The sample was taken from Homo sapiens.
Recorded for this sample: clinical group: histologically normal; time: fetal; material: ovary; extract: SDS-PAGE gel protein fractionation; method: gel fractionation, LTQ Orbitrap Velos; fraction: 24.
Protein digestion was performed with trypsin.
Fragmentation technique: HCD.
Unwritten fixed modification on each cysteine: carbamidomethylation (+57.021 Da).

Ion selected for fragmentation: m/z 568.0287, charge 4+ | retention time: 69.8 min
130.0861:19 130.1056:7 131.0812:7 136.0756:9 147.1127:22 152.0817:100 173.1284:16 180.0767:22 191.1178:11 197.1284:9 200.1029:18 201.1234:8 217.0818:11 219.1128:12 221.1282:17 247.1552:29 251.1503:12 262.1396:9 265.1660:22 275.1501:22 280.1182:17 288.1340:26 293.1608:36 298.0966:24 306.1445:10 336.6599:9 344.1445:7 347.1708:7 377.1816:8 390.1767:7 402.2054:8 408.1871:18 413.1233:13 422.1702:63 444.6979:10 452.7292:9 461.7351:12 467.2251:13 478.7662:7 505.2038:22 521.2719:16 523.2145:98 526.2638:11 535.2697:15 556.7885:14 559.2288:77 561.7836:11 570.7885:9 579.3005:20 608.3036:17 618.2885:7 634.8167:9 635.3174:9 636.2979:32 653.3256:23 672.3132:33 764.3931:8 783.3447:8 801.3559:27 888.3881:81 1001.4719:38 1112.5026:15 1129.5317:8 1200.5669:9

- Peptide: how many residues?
  The peptide has 19 residues.

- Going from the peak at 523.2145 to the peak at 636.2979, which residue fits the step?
  Measured gap 113.0834 versus residue mass 113.0841: a match to leucine or isoleucine (L/I).

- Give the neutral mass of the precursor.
  The expression (m/z − 1.00728) × 4 evaluates to 2268.086 Da.

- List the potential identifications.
  (ac)-HLDDLKGTFAQLSELHCDK - near certain, 99%

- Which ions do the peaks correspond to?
  y1-NH3: 130.0861
y1: 147.1127
a1: 152.0817
internal LS-CO: 173.1284
b1: 180.0767
internal FA-CO: 191.1178
internal AQ: 200.1029
internal LS: 201.1234
internal SE: 217.0818
internal FA: 219.1128
internal LH: 251.1503
y2: 262.1396
a2: 265.1660
b2-H2O: 275.1501
y4 2+: 280.1182
internal GTF-H2O: 288.1340
b2: 293.1608
internal HC: 298.0966
internal GTF: 306.1445
y5 2+: 336.6599
internal LDD: 344.1445
internal FAQ: 347.1708
y9 3+: 377.1816
b3-H2O: 390.1767
b7-H2O 2+: 402.2054
b3: 408.1871
internal HCD: 413.1233
y3: 422.1702
y7 2+: 444.6979
b8-H2O 2+: 452.7292
b8 2+: 461.7351
internal SELH: 467.2251
b4-H2O: 505.2038
b4: 523.2145
b9-H2O 2+: 526.2638
b9 2+: 535.2697
y4: 559.2288
b10-H2O 2+: 561.7836
b10 2+: 570.7885
a5: 608.3036
b5-H2O: 618.2885
b11 2+: 634.8167
b11 2+ 13C: 635.3174
b5: 636.2979
y5: 672.3132
b6: 764.3931
y6-H2O: 783.3447
y6: 801.3559
y7: 888.3881
y8: 1001.4719
y9-NH3: 1112.5026
y9: 1129.5317
y10: 1200.5669